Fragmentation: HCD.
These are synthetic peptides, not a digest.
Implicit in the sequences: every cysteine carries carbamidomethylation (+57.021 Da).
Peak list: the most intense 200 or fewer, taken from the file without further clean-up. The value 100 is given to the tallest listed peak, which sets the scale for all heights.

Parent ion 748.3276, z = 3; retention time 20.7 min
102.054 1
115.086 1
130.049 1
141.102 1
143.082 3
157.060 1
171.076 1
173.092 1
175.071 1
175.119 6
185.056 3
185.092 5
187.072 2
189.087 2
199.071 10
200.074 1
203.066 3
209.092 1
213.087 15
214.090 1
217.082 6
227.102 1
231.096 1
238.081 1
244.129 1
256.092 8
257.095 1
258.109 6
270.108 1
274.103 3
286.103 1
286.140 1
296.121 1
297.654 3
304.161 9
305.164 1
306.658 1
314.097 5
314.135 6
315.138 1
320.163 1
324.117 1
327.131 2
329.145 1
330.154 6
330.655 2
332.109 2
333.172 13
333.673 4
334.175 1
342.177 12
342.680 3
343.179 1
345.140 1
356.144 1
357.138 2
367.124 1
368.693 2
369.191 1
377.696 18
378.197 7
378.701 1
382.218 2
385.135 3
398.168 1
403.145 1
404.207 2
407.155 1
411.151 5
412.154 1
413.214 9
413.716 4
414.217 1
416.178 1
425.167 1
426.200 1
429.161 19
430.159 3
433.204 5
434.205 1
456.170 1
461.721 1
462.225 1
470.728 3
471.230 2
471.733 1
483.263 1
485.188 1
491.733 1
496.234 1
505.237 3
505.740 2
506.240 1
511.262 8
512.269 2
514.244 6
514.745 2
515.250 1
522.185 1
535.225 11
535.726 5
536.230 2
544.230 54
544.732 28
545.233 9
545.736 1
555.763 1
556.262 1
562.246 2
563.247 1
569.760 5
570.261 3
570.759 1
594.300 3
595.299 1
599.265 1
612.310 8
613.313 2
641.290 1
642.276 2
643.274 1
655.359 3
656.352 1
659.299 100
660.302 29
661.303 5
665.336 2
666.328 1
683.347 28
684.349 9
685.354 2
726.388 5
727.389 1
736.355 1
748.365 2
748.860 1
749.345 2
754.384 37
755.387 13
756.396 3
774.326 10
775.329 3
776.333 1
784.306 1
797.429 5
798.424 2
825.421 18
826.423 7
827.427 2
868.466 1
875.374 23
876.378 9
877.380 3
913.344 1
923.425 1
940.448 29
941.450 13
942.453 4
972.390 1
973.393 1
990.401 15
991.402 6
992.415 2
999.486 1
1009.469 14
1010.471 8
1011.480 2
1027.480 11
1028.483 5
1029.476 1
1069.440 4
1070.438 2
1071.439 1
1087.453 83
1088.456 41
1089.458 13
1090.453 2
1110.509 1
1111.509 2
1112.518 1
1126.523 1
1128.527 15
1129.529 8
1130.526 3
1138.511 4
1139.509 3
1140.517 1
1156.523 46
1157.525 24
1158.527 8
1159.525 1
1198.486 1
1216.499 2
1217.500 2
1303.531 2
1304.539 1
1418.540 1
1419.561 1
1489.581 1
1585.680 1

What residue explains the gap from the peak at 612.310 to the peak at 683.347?
It works out to 71.037, which fits alanine (A) (residue mass 71.037).

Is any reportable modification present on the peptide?
No reportable modification.

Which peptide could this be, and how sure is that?
RGPAETAAADSEPDTDPEEER
Assignment confidence: secure, 99%

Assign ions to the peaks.
y5 at 659.299, y9 at 1087.453, y9²⁺ at 544.230, b12 at 1156.523, y9 isotope at 1088.456, b8 at 754.384, b10 at 940.448, y5 isotope at 660.302, y9²⁺ isotope at 544.732, b7 at 683.347, b12 isotope at 1157.525, y7 at 875.374, internal-DSEP at 429.161, b8²⁺ at 377.696, b9 at 825.421, a12 at 1128.527, internal-PD at 213.087, y8 at 990.401, b11-H2O at 1009.469, b7-H2O²⁺ at 333.172, b8 isotope at 755.387, b10 isotope at 941.450, y9 2nd isotope at 1089.458, b7²⁺ at 342.177, b11 at 1027.480, y9-H2O²⁺ at 535.225, y6 at 774.326, internal-SE-H2O at 199.071, y2 at 304.161, b9²⁺ at 413.214, b7 isotope at 684.349, y7 isotope at 876.378, y9²⁺ 2nd isotope at 545.233, b6 at 612.310, internal-ADS-H2O at 256.092, b12 2nd isotope at 1158.527, a12 isotope at 1129.529, b11-H2O isotope at 1010.471, b5 at 511.262, b9 isotope at 826.423, b8²⁺ isotope at 378.197, b11²⁺ at 514.244, internal-SE at 217.082, internal-AAD at 258.109, y8 isotope at 991.402, internal-SEP at 314.135, y5²⁺ at 330.154, y1 at 175.119, internal-PD-CO at 185.092, b11 isotope at 1028.483, y3 at 433.204, y5 2nd isotope at 661.303, a8 at 726.388, y9-H2O²⁺ isotope at 535.726, b12-H2O²⁺ at 569.760, a9 at 797.429, internal-DSE-H2O at 314.097, b7-H2O²⁺ isotope at 333.673, b9²⁺ isotope at 413.716, b10 2nd isotope at 942.453, y9-H2O at 1069.440, b12-H2O at 1138.511, b6-H2O at 594.300, b6-H2O²⁺ at 297.654, b10²⁺ at 470.728, internal-DS at 203.066, b11-H2O²⁺ at 505.237, y6 isotope at 775.329, b7²⁺ isotope at 342.680, internal-AA at 143.082, b8 2nd isotope at 756.396, b12-H2O isotope at 1139.509, internal-ADS at 274.103, a12 2nd isotope at 1130.526, internal-DS-H2O at 185.056, b12-H2O²⁺ isotope at 570.261, y7 2nd isotope at 877.380, b11²⁺ isotope at 514.745, y9-H2O isotope at 1070.438, y5-NH3 at 642.276, b4 at 382.218, b6 isotope at 613.313, y10 at 1216.499, internal-AD at 187.072, y4 at 562.246, b7 2nd isotope at 685.354, y11 at 1303.531, internal-SE-CO at 189.087, y9 3rd isotope at 1090.453, internal-DSE at 332.109, b11-H2O 2nd isotope at 1011.480, y5²⁺ isotope at 330.655, b11-H2O²⁺ isotope at 505.740, b10²⁺ isotope at 471.230, b9-H2O²⁺ at 404.207, b7-H2O at 665.336, b8-H2O²⁺ at 368.693, y9-H2O²⁺ 2nd isotope at 536.230, y10 isotope at 1217.500, b5 isotope at 512.269, b9 2nd isotope at 827.427, y11 isotope at 1304.539, b6²⁺ at 306.658, b8²⁺ 2nd isotope at 378.701, internal-AAAD at 329.145, internal-PEE at 356.144, b10-NH3 at 923.425, a11 at 999.486, internal-PD isotope at 214.090, b10-H2O²⁺ at 461.721, a8 isotope at 727.389, y10-H2O at 1198.486, internal-EP at 227.102, y3 isotope at 434.205, y8-H2O at 972.390, internal-DS-CO at 175.071, y5-H2O at 641.290, internal-AA-CO at 115.086, internal-AADS at 345.140, internal-EP-H2O at 209.092, b12 3rd isotope at 1159.525, b12-H2O²⁺ 2nd isotope at 570.759, b7²⁺ 2nd isotope at 343.179, internal-PEEE at 485.188, y6 2nd isotope at 776.333, y2 isotope at 305.164, b6-H2O isotope at 595.299, y5-NH3 isotope at 643.274, b11-H2O²⁺ 2nd isotope at 506.240, y8-H2O isotope at 973.393, y9²⁺ 3rd isotope at 545.736, b11²⁺ 2nd isotope at 515.250, b7-H2O²⁺ 2nd isotope at 334.175, internal-SE-H2O isotope at 200.074, y4 isotope at 563.247, internal-ADSE at 403.145, internal-TA at 173.092, y9-H2O 2nd isotope at 1071.439, internal-SEP isotope at 315.138, b10²⁺ 2nd isotope at 471.733, b12-H2O 2nd isotope at 1140.517, internal-TAA at 244.129, y3-NH3 at 416.178, b9²⁺ 2nd isotope at 414.217, imm(E) at 102.054, b8-H2O²⁺ isotope at 369.191, b10-H2O²⁺ isotope at 462.225, internal-ADS-H2O isotope at 257.095, internal-ET at 231.096, y13 at 1489.581

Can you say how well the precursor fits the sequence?
The theoretical value, m/z 748.3280, yields a relative error of -0.5 ppm.